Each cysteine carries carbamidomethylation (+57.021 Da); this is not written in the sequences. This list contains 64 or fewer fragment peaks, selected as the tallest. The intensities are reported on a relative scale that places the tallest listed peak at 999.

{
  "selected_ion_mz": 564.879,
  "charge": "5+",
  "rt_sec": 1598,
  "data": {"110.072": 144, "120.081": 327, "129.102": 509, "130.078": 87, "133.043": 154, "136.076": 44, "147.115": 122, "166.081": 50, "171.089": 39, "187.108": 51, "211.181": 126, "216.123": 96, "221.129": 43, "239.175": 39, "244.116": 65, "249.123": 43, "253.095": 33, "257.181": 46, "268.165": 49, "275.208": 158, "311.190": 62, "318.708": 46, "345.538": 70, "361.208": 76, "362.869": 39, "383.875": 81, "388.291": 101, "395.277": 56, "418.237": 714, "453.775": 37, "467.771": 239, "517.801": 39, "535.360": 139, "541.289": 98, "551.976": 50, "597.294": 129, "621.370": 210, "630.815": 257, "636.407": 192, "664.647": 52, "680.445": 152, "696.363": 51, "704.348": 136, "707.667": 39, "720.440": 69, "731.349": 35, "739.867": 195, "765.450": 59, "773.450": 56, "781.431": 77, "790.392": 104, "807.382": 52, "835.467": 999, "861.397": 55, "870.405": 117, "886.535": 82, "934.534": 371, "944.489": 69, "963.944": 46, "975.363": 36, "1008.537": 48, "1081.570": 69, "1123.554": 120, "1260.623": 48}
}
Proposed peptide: (+26.02)-LVRPEVDVM(+15.99)CTAFHDNEETFLKK, 85%
Source protein: Albumin (ALB, P02768)
Position in protein: 139-161
Taxon: Homo sapiens
Precursor neutral mass: 2819.359 Da
Residues the ladder does not order: L1-V2, P4-E5
Matched peaks: 147.12: y(1) | 275.21: y(2) | 388.29: y(3) | 535.36: y(4) | 636.41: y(5) | 318.71: y(5)^2 | 765.45: y(6) | 1008.54: y(8) | 1123.55: y(9) | 1260.62: y(10) | 630.82: y(10)^2 | 704.35: y(11)^2 | 739.87: y(12)^2 | 790.39: y(13)^2 | 870.41: y(14)^2 | 861.40: y(21)^3 | 239.18: b(2) | 395.28: b(3) | 621.37: b(5) | 311.19: b(5)^2 | 720.44: b(6) | 835.47: b(7) | 418.24: b(7)^2 | 934.53: b(8) | 467.77: b(8)^2 | 1081.57: b(9) | 541.29: b(9)^2 | 963.94: b(16)^2 | 129.10: y(1)-H2O | 731.35: y(12)-NH3^2 | 211.18: a(2) | 221.13: int(TF-CO) | 249.12: int(TF) | 253.10: int(HD) | 110.07: immonium H | 120.08: immonium F | 133.04: immonium C(cam)

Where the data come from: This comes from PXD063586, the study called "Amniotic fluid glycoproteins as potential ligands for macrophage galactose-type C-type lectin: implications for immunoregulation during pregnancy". The specimen is from Homo sapiens. Experimental condition: material: amniotic fluid. Proteins were subjected to digestion with trypsin. Instrument = Orbitrap Exploris 480.